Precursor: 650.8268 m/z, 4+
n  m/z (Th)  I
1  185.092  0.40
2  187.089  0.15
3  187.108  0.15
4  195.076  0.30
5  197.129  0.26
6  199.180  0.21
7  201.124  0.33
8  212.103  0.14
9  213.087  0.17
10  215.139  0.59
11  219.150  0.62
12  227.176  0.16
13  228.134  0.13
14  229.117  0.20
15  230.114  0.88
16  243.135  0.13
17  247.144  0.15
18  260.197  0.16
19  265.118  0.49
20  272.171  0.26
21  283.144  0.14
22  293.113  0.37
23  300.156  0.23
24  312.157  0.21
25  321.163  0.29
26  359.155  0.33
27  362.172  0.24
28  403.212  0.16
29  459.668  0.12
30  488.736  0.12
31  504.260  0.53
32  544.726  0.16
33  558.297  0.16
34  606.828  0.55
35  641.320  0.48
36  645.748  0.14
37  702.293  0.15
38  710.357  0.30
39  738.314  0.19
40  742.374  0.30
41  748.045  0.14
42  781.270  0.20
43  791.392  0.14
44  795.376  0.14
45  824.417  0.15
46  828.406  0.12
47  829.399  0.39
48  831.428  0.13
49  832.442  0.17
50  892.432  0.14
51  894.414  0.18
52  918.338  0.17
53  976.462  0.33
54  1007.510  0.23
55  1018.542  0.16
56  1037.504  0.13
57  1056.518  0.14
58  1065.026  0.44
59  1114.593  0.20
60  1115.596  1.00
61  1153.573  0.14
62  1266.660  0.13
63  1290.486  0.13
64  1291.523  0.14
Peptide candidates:
- TQEISLLRPSPSGEEFSTHTMPR (90%)
Mods: none
Formula: C111H178N32O38S
Precursor mass error: +3.1 ppm
Bond coverage: 10 of 22
Protein match: Spectrin beta chain (sma-1, G5EFW3)
Residues: 3691-3713
Residues the ladder does not order: T1-Q2, S5-E15, P22-R23
Assignments: 212.103 -> b(2)-H2O; 213.087 -> b(2)-NH3; 230.114 -> b(2); 272.171 -> y(2); 312.157 -> y(5)-H2O++; 321.163 -> y(5)++; 359.155 -> b(3); 403.212 -> y(3); 488.736 -> y(8)++; 504.260 -> y(4); 641.320 -> y(5); 710.357 -> y(19)+++; 742.374 -> y(6); 748.045 -> y(20)+++; 829.399 -> y(7); 976.462 -> y(8); 1056.518 -> y(19)-NH3++; 1065.026 -> y(19)++

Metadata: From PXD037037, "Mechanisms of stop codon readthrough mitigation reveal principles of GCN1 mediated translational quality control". The study's record names Caenorhabditis elegans and Homo sapiens. The peptides result from digestion with trypsin. Spectra were recorded on Q Exactive HF using HCD fragmentation.